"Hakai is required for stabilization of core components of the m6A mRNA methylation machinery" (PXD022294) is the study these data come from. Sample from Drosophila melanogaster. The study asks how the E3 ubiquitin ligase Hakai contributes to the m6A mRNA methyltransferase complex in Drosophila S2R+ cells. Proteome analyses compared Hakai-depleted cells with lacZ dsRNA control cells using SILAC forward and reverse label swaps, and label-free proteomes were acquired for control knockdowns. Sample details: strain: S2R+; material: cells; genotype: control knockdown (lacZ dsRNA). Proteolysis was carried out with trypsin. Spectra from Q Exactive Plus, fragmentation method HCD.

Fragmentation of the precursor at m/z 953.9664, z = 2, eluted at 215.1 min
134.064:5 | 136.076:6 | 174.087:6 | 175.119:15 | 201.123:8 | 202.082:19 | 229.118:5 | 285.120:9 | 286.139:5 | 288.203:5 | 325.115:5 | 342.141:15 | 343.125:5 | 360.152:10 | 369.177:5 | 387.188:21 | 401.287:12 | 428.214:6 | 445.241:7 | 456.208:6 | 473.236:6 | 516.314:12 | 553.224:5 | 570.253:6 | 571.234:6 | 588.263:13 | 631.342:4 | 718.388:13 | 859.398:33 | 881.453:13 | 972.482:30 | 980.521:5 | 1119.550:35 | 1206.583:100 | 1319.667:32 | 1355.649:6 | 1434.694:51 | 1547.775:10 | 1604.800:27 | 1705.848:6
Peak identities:
y1 +R	175.119
y2 +L	288.203
y3 +L	401.287
y4 +D	516.314
y5 +D	631.342
y6 +C(nem)	859.398
y7 +I	972.482
y8 +F	1119.550
y9 +S	1206.583
y10 +I	1319.667
y11 +D	1434.694
y12 +L	1547.775
y13 +G	1604.800
y14 +T	1705.848
b2 +NS	202.082
b4 +TG	360.152
b5 +L	473.236
b6 +D	588.263
b3-H2O	285.120
b4-H2O	342.141
b4-NH3	343.125
b5-NH3	456.208
b6-H2O	570.253
b6-NH3	571.234
a2	174.087
a5	445.241
int IS	201.123
int LD	229.118
int GLD	286.139
int TGLD	387.188
Proposed peptide: NSTGLDISFIC(nem)DDLLR (prob. 99%)
Molecular formula: C82H131N21O29S | Mass error: +2.1 ppm | Share of listed intensity explained: 88% | Cleavages seen: 14 of 15 | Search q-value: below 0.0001 | Organism: Drosophila melanogaster | Order not shown by the fragments: N1-S2